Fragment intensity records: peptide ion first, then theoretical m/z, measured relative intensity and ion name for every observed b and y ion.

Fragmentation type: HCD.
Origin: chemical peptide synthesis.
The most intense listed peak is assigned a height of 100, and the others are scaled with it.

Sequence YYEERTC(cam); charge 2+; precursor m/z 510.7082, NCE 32
179.048  4 "y1";
280.096  4 "y2";
327.134  6 "b2";
429.177  2 "y6^2";
436.197  7 "y3";
565.240  31 "y4";
694.282  100 "y5";
857.346  54 "y6"

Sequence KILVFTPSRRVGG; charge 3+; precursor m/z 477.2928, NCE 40
133.061  1 "y2";
242.186  5 "b2";
355.270  1 "b3";
364.712  11 "y7^2";
388.230  6 "y4";
415.236  6 "y8^2";
488.770  19 "y9^2";
538.304  33 "y10^2";
544.331  1 "y5";
594.846  100 "y11^2";
651.388  42 "y12^2";
728.416  7 "y7";
829.464  2 "y8";
976.532  4 "y9"

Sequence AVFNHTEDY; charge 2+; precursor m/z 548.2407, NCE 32
171.113  73 "b2";
182.081  97 "y1";
297.108  44 "y2";
318.181  3 "b3";
432.224  2 "b4";
463.188  3 "y7^2";
527.198  3 "y4";
569.283  13 "b5";
664.257  50 "y5";
670.331  14 "b6";
778.300  23 "y6";
799.373  16 "b7";
914.400  48 "b8";
925.369  100 "y7";
1024.437  8 "y8"

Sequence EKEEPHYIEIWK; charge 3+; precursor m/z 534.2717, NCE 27
147.113  21 "y1";
333.192  16 "y2";
375.674  5 "b6^2";
446.276  5 "y3";
494.766  16 "y7^2";
516.230  11 "b4";
543.293  100 "y8^2";
575.319  11 "y4";
578.269  5 "b9^2";
672.335  26 "y10^2";
688.403  16 "y5";
851.466  21 "y6"